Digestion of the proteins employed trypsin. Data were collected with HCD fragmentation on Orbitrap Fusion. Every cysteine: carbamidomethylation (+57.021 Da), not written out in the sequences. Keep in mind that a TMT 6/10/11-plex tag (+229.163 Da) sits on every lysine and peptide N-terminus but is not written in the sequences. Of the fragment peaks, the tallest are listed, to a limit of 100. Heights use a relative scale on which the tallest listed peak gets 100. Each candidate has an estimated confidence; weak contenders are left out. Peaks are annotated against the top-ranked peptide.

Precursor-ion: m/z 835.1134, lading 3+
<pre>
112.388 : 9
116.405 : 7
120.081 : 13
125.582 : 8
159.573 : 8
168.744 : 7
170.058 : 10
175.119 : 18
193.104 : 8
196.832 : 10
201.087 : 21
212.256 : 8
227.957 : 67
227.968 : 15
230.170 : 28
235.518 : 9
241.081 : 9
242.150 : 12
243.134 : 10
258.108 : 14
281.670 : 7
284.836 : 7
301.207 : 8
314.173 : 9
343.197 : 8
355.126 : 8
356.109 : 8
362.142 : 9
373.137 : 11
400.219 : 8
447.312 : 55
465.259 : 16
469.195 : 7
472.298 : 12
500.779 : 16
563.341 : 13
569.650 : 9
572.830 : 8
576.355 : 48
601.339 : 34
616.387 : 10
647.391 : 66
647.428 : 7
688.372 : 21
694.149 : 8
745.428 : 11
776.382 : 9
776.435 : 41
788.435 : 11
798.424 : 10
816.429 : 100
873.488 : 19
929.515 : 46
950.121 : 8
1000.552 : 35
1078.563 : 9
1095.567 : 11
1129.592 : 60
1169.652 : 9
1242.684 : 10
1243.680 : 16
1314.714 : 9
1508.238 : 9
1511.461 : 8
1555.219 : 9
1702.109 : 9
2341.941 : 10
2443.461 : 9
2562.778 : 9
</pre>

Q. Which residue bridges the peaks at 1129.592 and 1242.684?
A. Gap 113.092: leucine or isoleucine (L/I), residue mass 113.084.

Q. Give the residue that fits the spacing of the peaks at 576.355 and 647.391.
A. The gap equals 71.036 and corresponds to alanine (A), which has a residue mass of 71.037.

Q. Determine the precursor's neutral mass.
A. 2502.318 Da, the result of (m/z minus 1.00728) times 3.

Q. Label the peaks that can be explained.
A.
ion	m/z
internal AE	201.09
intact tag	230.17
internal QL	242.15
internal LE	243.13
internal QE	258.11
internal LAE	314.17
internal QED-H2O	355.13
internal QED	373.14
internal SQLA	400.22
y2	447.31
b2	472.30
y3	576.36
b3	601.34
y4	647.39
b4	688.37
y5	776.44
a5	788.44
b5-H2O	798.42
b5	816.43
b6	929.52
b7	1000.55
b8	1129.59
b9	1242.68

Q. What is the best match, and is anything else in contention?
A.
- ELESQLAEIQEDLEAEKA, probability 0.99

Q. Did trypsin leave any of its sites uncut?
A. Yes, 1: after K17.

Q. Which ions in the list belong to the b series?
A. b2, b3, b4, b5, b6, b7, b8 and b9.

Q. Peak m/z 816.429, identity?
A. The peak at m/z 816.429 is assigned to b5, which represents the first 5 residues (ELESQ), charge 1+.